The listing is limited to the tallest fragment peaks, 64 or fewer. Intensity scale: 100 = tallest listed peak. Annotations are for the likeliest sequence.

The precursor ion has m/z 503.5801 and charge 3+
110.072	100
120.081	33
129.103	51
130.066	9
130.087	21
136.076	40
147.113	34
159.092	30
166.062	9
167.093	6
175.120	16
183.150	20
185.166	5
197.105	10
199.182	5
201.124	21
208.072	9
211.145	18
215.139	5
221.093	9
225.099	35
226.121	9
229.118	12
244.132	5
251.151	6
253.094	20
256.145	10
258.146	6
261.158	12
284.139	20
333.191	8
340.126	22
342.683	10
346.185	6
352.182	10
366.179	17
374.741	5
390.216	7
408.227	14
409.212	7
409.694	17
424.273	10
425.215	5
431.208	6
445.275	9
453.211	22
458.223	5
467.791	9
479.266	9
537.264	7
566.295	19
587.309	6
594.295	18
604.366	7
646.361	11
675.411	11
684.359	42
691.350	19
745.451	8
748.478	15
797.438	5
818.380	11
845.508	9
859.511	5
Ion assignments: [(147.113, "y1 +K"), (261.158, "y2 +N"), (408.227, "y3 +F"), (691.350, "y5 +PW"), (346.185, "y5++"), (225.099, "b2 +SH"), (340.126, "b3 +D"), (453.211, "b4 +I"), (566.295, "b5 +L"), (352.182, "b6++ +H"), (818.380, "b7 +D"), (409.694, "b7++"), (458.223, "b8++ +P"), (129.103, "y1-H2O"), (130.087, "y1-NH3"), (244.132, "y2-NH3"), (390.216, "y3-H2O"), (197.105, "a2"), (425.215, "a4"), (201.124, "internal-DI-CO"), (229.118, "internal-DI"), (251.151, "internal-LH"), (253.094, "internal-HD"), (256.145, "internal-PW-CO"), (284.139, "internal-PW"), (366.179, "internal-HDI"), (431.208, "internal-PWF"), (479.266, "internal-HDIL"), (110.072, "imm(H)"), (120.081, "imm(F)"), (159.092, "imm(W)")]
Candidate: SHDILHDPWFNK
Est. probability: 99%
Formula: C70H97N19O19
Mass error: -1.5 ppm
Share of listed intensity explained: 62%
Bond coverage: 10 of 11
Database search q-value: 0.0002
Order taken from the database: S1-H2

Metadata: Protein digestion was performed with trypsin. Fragmentation used: HCD.